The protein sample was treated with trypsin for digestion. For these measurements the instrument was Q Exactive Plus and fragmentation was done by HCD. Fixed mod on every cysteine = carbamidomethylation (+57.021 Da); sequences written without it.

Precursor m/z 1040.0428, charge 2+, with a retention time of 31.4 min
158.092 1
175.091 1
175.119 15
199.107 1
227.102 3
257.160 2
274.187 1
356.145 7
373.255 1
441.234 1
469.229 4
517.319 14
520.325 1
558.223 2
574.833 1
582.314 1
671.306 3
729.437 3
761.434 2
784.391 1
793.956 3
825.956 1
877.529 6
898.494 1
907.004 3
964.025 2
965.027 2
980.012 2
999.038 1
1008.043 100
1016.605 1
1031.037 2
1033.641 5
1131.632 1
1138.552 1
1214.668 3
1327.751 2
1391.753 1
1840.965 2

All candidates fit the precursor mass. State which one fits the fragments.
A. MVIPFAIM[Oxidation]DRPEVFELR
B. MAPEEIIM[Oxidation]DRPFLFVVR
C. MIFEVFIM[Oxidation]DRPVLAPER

Candidate B, MAPEEIIM[Oxidation]DRPFLFVVR. Count the b and y ions that match: 1 for A, 12 for B and 1 for C.

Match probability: 99%
Fragment ions: 175.119 = y1+, 274.187 = y2+, 373.255 = y3+, 520.325 = y4+, 877.529 = y7+, 517.319 = y8++, 574.833 = y9++, 761.434 = y12++, 825.956 = y13++, 558.223 = b5+, 671.306 = b6+, 784.391 = b7+, 158.092 = y1-NH3+, 257.160 = y2-NH3+, 1016.605 = y8-NH3+, 1131.632 = y9-NH3+, 1391.753 = y11-NH3+, 729.437 = y12-CH4SO++, 793.956 = y13-CH4SO++, 1138.552 = b10-CH4SO+, 1840.965 = b16-CH4SO+, 175.091 = a2+, 1008.043 = precursor-CH4SO++, 1031.037 = precursor-H2O++, 356.145 = int(PEE), 469.229 = int(PEEI), 582.314 = int(PEEII)